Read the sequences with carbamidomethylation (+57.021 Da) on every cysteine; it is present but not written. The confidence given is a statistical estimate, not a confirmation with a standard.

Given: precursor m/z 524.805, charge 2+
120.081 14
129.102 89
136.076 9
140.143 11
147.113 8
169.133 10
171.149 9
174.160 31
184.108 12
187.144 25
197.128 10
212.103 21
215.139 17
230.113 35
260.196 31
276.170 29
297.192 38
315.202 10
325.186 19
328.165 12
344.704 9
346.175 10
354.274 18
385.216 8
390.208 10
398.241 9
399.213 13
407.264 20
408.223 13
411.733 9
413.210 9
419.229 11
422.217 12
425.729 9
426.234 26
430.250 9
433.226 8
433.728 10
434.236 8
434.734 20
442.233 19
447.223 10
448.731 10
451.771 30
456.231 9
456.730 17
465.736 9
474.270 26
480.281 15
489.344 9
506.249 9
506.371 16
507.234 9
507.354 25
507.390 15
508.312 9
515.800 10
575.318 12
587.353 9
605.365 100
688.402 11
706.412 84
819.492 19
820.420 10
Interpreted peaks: 260.20 y2+ +KL; 407.26 y3+ +F; 508.31 y4+ +T; 605.37 y5+ +P; 706.41 y6+ +T; 819.49 y7+ +L; 230.11 b3+ +AGT; 587.35 y5-H2O+; 688.40 y6-H2O+; 344.70 y6-H2O++; 451.77 y8-H2O++; 480.28 y9-H2O++; 212.10 b3-H2O+; 325.19 b4-H2O+; 426.23 b5-H2O+; 515.80 precursor-H2O++; 328.17 int. PTF-H2O; 346.18 int. PTF; 447.22 int. TPTF; 474.27 int. PTFK; 120.08 Imm-F
Possible sequences:
1. AGTLTPTFKL (firm)
Calculated monoisotopic mass: 1047.5964 Da; Cleavages seen: 6 of 9; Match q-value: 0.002; Observed mass: 1047.595 Da; Specificity: one end was not made by the enzyme; Order not fixed by the main ion series: A1-T3, K9-L10

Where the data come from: Proteins carried in extracellular vesicles of the probiotic Lactiplantibacillus plantarum PCM 2675 were identified by shotgun proteomics. Vesicles were isolated from cells grown on MRS agar, and two biological replicates were analysed; there is no comparison group in this dataset. EVs from cells on MRS agar by differential centrifugation; 20 µg protein in SDS Tris buffer, sonicated, TCA precipitated, Trypsin/Lys-C digested; nanoLC (UltiMate 3000) with Q Exactive HF, data-dependent MS/MS. Sample conditions: organism: Lactiplantibacillus plantarum; strain: PCM 2675; material: extracellular vesicles; medium: MRS agar. Protease: trypsin. Which instrument? Q Exactive HF.